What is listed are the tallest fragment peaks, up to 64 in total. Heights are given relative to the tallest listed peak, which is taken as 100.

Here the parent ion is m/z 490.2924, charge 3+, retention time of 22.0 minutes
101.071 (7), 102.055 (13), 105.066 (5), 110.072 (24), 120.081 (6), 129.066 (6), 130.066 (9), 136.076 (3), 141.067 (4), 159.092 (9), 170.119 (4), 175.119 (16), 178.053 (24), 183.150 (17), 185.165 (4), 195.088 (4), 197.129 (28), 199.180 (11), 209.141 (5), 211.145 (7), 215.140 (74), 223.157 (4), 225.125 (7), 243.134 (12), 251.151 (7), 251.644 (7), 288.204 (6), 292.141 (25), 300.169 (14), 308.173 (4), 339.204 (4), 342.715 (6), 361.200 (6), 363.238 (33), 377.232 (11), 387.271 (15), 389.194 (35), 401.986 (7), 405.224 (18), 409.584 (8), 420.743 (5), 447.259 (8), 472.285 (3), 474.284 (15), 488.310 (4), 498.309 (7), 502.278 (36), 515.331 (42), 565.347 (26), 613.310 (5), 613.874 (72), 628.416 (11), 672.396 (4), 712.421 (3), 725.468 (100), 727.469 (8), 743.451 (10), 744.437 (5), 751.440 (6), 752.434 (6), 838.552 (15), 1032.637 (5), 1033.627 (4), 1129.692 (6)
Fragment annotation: 175.119 = y1 +R, 288.204 = y2 +I, 387.271 = y3 +V, 515.331 = y4 +Q, 628.416 = y5 +I, 725.468 = y6 +P, 363.238 = y6^2+, 838.552 = y7 +I, 488.310 = y8^2+ +H, 1032.637 = y9 +G, 1129.692 = y10 +P, 565.347 = y10^2+, 377.232 = y10^3+, 613.874 = y11^2+ +P, 409.584 = y11^3+, 243.134 = b2 +EL, 498.309 = y4-17, 225.125 = b2-18, 613.310 = b6-18, 102.055 = a1, 215.140 = a2, 183.150 = LP-28 internal, 195.088 = GH internal, 211.145 = LP internal, 223.157 = HI-28 internal, 251.151 = HI internal, 292.141 = PGH internal, 308.173 = GHI internal, 339.204 = PIQ internal, 389.194 = PPGH internal, 405.224 = PGHI internal, 502.278 = PPGHI internal, 101.071 = Imm-Q, 110.072 = Imm-H
Putative IDs:
  ELPPGHIPIQVIR: secure, 99%
Molecular formula: C68H113N19O17
Calculated monoisotopic mass: 1467.8562 Da
Precursor mass error: -0.6 ppm
Bond coverage: 11 of 12
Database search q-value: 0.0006
Source protein: BAG family molecular chaperone regulator 3 (BAG3, O95817)
Observed mass: 1467.855 Da
Cleavage: one end was not made by the enzyme

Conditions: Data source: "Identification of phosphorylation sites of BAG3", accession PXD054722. Species sampled: Homo sapiens. Recorded for this sample: strain: HEK293; material: cells; genotype: BAG3-FLAG + empty Myc vector; extract: anti-FLAG immunoprecipitate, BAG3 gel band, trypsin digest. Peptides were generated by digestion with trypsin. Instrument: Q Exactive (fragmentation by HCD).